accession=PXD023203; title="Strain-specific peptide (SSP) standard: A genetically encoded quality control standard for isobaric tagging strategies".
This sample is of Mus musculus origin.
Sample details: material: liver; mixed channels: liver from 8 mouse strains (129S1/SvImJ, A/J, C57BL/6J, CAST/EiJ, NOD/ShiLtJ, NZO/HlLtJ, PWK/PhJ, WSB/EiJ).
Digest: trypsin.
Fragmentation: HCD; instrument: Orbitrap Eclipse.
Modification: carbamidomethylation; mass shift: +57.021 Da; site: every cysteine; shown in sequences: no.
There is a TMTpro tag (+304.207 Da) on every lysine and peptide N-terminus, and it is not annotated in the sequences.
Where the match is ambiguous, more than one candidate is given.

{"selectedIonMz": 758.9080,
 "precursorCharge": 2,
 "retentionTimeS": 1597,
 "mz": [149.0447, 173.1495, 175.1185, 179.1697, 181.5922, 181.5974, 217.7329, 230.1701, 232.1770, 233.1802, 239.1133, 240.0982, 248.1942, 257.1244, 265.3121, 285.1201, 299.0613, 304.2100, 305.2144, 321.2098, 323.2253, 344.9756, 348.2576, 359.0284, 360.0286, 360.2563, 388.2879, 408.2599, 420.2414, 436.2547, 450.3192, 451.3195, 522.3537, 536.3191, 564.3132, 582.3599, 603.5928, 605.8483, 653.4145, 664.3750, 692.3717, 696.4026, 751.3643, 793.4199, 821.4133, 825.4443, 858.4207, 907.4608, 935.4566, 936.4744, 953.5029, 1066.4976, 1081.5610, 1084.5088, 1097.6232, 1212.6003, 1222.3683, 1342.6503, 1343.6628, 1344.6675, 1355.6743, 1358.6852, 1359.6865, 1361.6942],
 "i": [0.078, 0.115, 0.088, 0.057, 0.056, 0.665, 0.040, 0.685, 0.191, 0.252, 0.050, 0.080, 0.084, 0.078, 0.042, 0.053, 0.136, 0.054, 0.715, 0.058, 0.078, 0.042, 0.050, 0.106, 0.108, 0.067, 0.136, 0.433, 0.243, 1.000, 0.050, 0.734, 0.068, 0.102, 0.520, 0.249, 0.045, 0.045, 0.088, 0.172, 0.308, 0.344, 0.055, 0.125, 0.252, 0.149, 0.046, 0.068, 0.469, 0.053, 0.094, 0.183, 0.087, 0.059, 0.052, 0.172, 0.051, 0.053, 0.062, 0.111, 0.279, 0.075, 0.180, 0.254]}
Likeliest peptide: MQQENMK (99%)
Modifications: only the fixed ones; Precursor mass error: -1.3 ppm; Explained intensity: 53%; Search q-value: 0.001; Protein: rRNA 2'-O-methyltransferase fibrillarin (Fbl, P35550); Neutral mass: 1515.801 Da
Annotated peaks: 436.2547 is b1 | 451.3195 is y1 | 305.2144 is cleaved tag | 564.3132 is b2 | 935.4566 is b5 | 408.2599 is a1 | 696.4026 is y3 | 692.3717 is b3 | 821.4133 is b4 | 582.3599 is y2 | 1066.4976 is b6 | 664.3750 is a3 | 825.4443 is y4 | 793.4199 is a4 | 536.3191 is a2 | 953.5029 is y5 | 1081.5610 is y6 | 257.1244 is QQ internal | 907.4608 is a5 | 936.4744 is y5-NH3